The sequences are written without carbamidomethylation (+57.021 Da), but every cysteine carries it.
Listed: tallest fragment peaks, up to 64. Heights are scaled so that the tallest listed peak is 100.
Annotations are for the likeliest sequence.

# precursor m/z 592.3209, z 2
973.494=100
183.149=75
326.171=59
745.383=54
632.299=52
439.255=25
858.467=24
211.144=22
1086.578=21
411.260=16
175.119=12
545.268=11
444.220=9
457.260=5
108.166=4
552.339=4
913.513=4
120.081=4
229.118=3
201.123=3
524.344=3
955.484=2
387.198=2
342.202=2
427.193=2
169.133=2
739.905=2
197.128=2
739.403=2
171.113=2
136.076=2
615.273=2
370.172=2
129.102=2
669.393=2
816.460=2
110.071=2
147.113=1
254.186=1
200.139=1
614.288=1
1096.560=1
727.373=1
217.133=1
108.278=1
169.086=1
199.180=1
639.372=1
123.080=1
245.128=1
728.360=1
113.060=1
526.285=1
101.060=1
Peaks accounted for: 175.119 -> y1 +R; 387.198 -> y3 +PD; 444.220 -> y4 +G; 545.268 -> y5 +T; 632.299 -> y6 +S; 745.383 -> y7 +I; 858.467 -> y8 +I; 973.494 -> y9 +D; 1086.578 -> y10 +I; 211.144 -> b2 +PI; 326.171 -> b3 +D; 439.255 -> b4 +I; 552.339 -> b5 +I; 639.372 -> b6 +S; 370.172 -> y3-NH3; 427.193 -> y4-NH3; 614.288 -> y6-H2O; 615.273 -> y6-NH3; 727.373 -> y7-H2O; 728.360 -> y7-NH3; 955.484 -> y9-H2O; 183.149 -> a2; 411.260 -> a4; 524.344 -> a5; 201.123 -> int IS; 229.118 -> int ID; 342.202 -> int IDI
Candidates: {"PIDIISTGPDR": 0.99}
Modifications: none | Chemical formula: C51H86N14O18 | Monoisotopic mass: 1182.6245 Da | Neutral mass: 1182.627 Da | Specificity: one end was not made by the enzyme | Residues whose order the peaks leave open: P9-D10

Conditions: Cleaved with trypsin. Tandem mass spectra were obtained on Orbitrap Exploris 480 by means of HCD fragmentation.